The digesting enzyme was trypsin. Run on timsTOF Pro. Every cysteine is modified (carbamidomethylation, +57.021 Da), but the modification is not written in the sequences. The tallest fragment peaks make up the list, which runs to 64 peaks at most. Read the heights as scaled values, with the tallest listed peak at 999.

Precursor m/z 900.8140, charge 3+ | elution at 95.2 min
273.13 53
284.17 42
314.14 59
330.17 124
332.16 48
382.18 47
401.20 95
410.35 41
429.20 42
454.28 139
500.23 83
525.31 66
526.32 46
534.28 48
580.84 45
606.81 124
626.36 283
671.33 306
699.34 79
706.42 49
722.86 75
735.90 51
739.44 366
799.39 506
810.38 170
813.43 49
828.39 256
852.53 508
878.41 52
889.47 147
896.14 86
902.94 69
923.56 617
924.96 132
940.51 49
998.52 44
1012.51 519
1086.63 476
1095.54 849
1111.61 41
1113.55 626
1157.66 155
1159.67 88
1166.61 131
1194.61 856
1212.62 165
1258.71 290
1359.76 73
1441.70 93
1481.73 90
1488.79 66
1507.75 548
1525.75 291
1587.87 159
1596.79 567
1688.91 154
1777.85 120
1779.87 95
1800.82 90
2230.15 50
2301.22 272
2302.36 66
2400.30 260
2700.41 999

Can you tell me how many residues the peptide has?
The peptide has 25 residues.

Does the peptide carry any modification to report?
No, there is none to report.

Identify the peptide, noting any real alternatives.
* HYVPTTEAITVETTAYALLTAVAHK (secure)

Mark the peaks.
precursor 2700.41, b11-H2O 1194.61, b10-H2O 1095.54, b10 1113.55, y9 923.56, b15-H2O 1596.79, b9 1012.51, y8 852.53, y10 1086.63, y7 739.44, b12^2 671.33, b14-H2O 1525.75, y12 1258.71, y6 626.36, y22 2301.22, y23 2400.30, b7 828.39, b7-H2O 810.38, b11 1212.62, y15 1587.87, y11 1157.66, y16 1688.91, y4 454.28, b17^2 924.96, TVE internal 330.17, b11^2 606.81, b16 1777.85, PTTEA internal 500.23, b6 699.34, y13 1359.76, y5 525.31, y14 1488.79, a2 273.13, y14-H2O^2 735.90, b3-H2O 382.18

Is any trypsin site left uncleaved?
It has none.

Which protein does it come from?
Complement 4B (Chido blood group) (LOC110506677, A0A8K9V0M4, Oncorhynchus mykiss), residues 1241 to 1265 (other genes whose proteins hold it: 7).

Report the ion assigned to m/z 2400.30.
m/z 2400.30 represents y23, namely the last 23 residues (VPTTEAITVETTAYALLTAVAHK), charge 1+.